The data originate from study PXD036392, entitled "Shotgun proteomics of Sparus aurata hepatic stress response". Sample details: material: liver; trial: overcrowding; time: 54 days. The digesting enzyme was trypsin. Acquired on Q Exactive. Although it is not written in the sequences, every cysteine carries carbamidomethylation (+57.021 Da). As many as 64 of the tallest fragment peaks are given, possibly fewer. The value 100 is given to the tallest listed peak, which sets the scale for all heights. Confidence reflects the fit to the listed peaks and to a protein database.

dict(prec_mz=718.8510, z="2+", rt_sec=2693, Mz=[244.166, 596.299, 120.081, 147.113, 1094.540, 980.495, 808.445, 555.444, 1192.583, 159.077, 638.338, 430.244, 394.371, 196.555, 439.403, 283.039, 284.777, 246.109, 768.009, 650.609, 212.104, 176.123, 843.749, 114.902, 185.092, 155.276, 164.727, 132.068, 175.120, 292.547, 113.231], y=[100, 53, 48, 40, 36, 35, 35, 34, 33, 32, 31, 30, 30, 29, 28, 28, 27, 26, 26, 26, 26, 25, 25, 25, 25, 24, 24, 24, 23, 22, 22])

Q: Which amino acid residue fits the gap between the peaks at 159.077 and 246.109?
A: The difference is 87.032, which corresponds to serine (S), residue mass 87.032.

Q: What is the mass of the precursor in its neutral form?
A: Taking the proton mass 1.00728 off the m/z and then multiplying by 2 gives 1435.687 Da.

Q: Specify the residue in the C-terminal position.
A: Lysine [K].

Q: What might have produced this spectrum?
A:
  TGSPNGDGLAHWPK, probability 0.99

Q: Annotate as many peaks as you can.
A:
147.113,y1
244.166,y2
430.244,y3
638.338,y5
808.445,y7
980.495,y9
1094.540,y10
596.299,y11^2
159.077,b2
246.109,b3
185.092,internal SP
212.104,internal PN

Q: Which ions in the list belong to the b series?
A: b2 and b3.